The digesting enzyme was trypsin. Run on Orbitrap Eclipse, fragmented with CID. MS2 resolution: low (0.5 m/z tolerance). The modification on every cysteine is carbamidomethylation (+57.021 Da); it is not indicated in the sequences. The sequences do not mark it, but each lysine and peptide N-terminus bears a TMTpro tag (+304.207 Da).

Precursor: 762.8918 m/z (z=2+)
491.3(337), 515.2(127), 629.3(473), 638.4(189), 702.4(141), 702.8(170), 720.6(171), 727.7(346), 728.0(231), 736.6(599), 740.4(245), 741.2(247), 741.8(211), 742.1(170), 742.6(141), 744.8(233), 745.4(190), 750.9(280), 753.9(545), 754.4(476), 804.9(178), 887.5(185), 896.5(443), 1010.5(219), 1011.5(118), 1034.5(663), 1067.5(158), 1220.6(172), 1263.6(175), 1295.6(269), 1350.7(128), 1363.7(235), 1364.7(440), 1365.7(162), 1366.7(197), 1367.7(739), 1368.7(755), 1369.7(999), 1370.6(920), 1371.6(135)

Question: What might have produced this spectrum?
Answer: WFEENGPVSR
Match confidence: almost certain

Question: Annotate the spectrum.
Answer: {"515.2": "y5", "629.3": "y6", "887.5": "y8", "1034.5": "y9", "491.3": "b1", "638.4": "b2", "896.5": "b4", "1010.5": "b5", "1067.5": "b6", "1263.6": "b8", "1350.7": "b9", "740.4": "y7-18", "753.9": "precursor-18^2", "1011.5": "b5 iso1"}

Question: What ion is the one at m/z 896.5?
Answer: The peak at m/z 896.5 is assigned to b4, which represents the first 4 residues (WFEE), charge 1+.

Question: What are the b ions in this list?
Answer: b1, b2, b4, b5, b6, b8 and b9.

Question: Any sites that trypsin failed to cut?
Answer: Zero.

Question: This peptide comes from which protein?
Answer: Uncharacterized protein (KY5_3554, A0A291QAB7), residues 179 to 188.